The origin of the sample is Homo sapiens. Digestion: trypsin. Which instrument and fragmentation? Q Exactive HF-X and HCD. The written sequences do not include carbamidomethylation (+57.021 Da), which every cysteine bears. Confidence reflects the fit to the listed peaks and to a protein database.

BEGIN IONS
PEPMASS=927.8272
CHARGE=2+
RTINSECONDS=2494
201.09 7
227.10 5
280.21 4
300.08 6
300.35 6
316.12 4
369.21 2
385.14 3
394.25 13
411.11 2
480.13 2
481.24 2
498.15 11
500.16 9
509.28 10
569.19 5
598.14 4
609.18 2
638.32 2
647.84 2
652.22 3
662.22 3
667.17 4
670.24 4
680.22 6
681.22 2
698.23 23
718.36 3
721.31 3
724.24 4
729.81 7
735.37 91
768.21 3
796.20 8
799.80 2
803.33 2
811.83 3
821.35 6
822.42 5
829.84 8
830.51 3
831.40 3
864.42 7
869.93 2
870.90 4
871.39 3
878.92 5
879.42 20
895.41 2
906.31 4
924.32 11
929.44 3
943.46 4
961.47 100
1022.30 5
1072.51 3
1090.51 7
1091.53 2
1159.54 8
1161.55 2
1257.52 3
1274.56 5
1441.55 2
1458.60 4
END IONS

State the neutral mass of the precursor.
First m/z − 1.00728, then × 2: 1853.640 Da.

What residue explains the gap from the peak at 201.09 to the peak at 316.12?
Gap 115.03: aspartate (D), residue mass 115.03.

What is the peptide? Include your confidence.
AEDS[Phospho]DS[Phospho]EPEPEDNVR[Label:13C(6)]
Assignment confidence: 99%

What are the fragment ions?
[(201.09, "b2"), (227.10, "internal EP"), (280.21, "y2"), (316.12, "b3"), (385.14, "b4-98"), (394.25, "y3"), (481.24, "y8^2+"), (500.16, "b5-98"), (509.28, "y4"), (598.14, "b5"), (638.32, "y5"), (667.17, "b6-98"), (735.37, "y6"), (796.20, "b7-98"), (864.42, "y7"), (943.46, "y8-18"), (961.47, "y8"), (1022.30, "b9-98"), (1072.51, "y9-18"), (1090.51, "y9"), (1159.54, "y10-98"), (1257.52, "y10"), (1274.56, "y11-98"), (1441.55, "y12-98")]

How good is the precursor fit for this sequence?
Referenced to the computed m/z of 927.8241, the error is +3.3 ppm.

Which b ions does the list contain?
b2, b3 and b5.